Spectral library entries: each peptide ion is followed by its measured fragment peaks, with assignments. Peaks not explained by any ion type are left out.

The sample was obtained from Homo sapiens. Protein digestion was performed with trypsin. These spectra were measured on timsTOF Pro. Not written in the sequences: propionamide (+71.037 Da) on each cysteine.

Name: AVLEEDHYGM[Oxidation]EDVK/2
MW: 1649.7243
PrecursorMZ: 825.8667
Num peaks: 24
246.183 36 y2
413.239 10 b4
490.252 21 y4
555.239 13 y9++
657.303 8 b6
684.279 21 y11++
694.304 37 y6
708.818 13 y12-CH4SO++
709.325 18 y12-CH4SO++ M+1
740.817 32 y12++
741.319 33 y12++ M+1
766.376 12 a7
790.339 14 y13++
793.872 85 prec-CH4SO++
794.373 100 b7
816.866 18 prec-H2O++
857.365 28 y7
957.419 7 b8
994.431 14 y8
1109.454 8 y9
1161.501 10 b10
1238.476 8 y10
1405.547 10 b12
1406.553 13 b12 M+1
Conf.: 99%

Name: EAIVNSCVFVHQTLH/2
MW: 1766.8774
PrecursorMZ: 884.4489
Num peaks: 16
296.161 22 b3-H2O
370.206 48 y3
385.243 22 a4
395.236 28 b4-H2O
413.241 87 b4
480.262 25 y4-H2O
527.283 51 b5
635.324 100 y5
718.856 20 y12-H2O++
727.865 70 y12++
734.391 33 y6
784.398 47 y13++
875.441 23 prec-H2O++
875.939 58 prec-NH3++
1241.613 26 y10
1355.648 30 y11
Conf.: 99%

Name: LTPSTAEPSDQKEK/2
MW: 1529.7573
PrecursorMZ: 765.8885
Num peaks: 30
276.158 3 y2
294.182 5 b3-H2O
357.179 4 int(PSTA)
389.165 2 int(STAE)
404.255 3 y3
482.264 3 b5-H2O
486.219 27 int(PSTAE)
515.278 4 y4-NH3
532.313 6 y4
553.301 4 b6-H2O
557.773 10 y10-H2O++
566.787 2 y10++
610.288 8 y11++
649.812 14 y12-H2O++
658.821 100 y12++
683.837 3 b13-H2O++
709.342 2 y13++
734.374 3 y6
756.876 6 prec-H2O++
831.421 80 y7
942.463 7 y8-H2O
943.444 4 y8-NH3
960.460 9 y8
961.466 11 y8 M+1
1014.492 3 y9-NH3
1031.499 16 y9
1132.546 13 y10
1219.583 3 y11
1298.611 3 y12-H2O
1316.629 19 y12
Conf.: 99%